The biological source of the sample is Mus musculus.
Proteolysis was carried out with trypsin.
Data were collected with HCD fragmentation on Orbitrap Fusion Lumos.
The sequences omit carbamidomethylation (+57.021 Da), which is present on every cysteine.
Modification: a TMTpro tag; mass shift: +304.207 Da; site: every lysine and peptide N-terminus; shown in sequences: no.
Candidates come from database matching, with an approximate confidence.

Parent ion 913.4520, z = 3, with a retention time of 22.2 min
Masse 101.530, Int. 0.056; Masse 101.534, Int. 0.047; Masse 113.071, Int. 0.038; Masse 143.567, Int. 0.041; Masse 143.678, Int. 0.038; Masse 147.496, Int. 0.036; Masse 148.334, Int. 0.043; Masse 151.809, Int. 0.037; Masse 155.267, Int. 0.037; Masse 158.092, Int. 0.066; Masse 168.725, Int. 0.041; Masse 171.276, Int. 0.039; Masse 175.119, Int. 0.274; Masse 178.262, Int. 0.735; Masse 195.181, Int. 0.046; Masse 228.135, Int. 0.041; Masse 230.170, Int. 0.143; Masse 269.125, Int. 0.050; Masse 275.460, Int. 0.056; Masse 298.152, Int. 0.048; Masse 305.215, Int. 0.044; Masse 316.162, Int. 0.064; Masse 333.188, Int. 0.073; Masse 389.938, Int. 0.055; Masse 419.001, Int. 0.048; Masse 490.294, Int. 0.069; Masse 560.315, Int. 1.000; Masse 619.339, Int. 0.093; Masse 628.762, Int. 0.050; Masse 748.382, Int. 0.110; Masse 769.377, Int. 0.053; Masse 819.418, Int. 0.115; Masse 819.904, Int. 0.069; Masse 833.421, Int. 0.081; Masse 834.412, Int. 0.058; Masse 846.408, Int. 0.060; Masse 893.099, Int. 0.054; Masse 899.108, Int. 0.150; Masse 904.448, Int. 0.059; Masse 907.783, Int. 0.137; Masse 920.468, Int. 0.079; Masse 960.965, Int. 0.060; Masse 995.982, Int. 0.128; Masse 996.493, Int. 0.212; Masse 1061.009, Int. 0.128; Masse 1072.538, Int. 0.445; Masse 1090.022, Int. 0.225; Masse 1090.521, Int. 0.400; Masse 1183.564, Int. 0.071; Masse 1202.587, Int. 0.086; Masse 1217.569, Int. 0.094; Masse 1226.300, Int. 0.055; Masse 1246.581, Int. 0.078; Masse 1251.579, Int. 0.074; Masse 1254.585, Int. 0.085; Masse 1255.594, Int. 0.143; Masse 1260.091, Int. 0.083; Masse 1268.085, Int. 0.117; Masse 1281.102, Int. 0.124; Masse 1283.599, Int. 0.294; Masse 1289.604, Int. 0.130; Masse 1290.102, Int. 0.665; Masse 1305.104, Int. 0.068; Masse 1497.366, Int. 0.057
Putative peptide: GQEEATQTTMREPAATGDVQGTR
Posterior probability: 99%
PTMs: only the fixed ones
Elemental formula: C104[13C]7H185N33[15N]2O43S
Theoretical neutral mass: 2737.3262 Da
Precursor error: +2.9 ppm
Cleavages seen: 12 of 22
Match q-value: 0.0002
From protein: Xin actin-binding repeat-containing protein 1 (Xirp1, O70373)
Taxon: Mus musculus
Stretches of unproven order: G1-Q2, Q7-R11, P13-A14, T16-D18, V19-Q20, G21-T22
Ion assignments:
158.092: y1-17
175.119: y1
305.215: cleaved tag
316.162: y3-17
333.188: y3
490.294: b2
560.315: y5
619.339: b3
748.382: b4
769.377: b11^2
819.418: b5
833.421: y8
904.448: y9
907.783: prec-17^3
920.468: b6
995.982: y19^2
1072.538: y11
1090.022: b18^2
1090.521: b18^2 13C
1183.564: y12-18